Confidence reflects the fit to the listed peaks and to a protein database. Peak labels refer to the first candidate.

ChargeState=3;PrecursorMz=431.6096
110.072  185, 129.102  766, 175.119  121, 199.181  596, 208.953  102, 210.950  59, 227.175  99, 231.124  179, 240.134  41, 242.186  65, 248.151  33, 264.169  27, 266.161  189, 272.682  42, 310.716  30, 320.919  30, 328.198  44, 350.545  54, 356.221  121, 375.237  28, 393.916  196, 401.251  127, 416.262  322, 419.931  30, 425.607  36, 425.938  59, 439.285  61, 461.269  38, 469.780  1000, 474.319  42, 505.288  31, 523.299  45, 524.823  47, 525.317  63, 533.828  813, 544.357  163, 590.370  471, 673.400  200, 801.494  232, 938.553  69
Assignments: y1 (175.119); y4 (416.262); y5 (544.357); y5++ (272.682); y6 (673.400); y7 (801.494); y7++ (401.251); y8 (938.553); y8++ (469.780); y9++ (533.828); y9+++ (356.221); y10++ (590.370); y10+++ (393.916); b2 (227.175); b5++ (310.716); b6++ (375.237); b7++ (439.285); y5-NH3++ (264.169); y6-H2O++ (328.198); y8-NH3++ (461.269); y9-H2O++ (524.823); y9-NH3++ (525.317); b4-H2O (474.319); a2 (199.181); parent-H2O+++ (425.607); parent-NH3+++ (425.938); LK internal (242.186); KH internal (266.161); KHKE internal (523.299); imm. H (110.072)
ID: LLKHKEKGAIR
Probability: 0.99
PTMs: none; Elemental formula: C58H105N19O14; Calculated mass: 1291.8088 Da; Error: -1.4 ppm; Matched intensity: 81%; Cleavages seen: 8 of 10; From protein: Ran-specific GTPase-activating protein (RANBP1, P43487); Position in protein: 77-87; Neutral mass: 1291.807 Da

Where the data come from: The origin of the sample is Homo sapiens. Recorded for this sample: strain: K562; material: cytoplasmic fraction; extract: total protein; method: nanoLC-MS/MS Q Exactive Plus, data-dependent; fraction: unfractionated. The proteins underwent trypsin digestion. How were the ions fragmented? By HCD.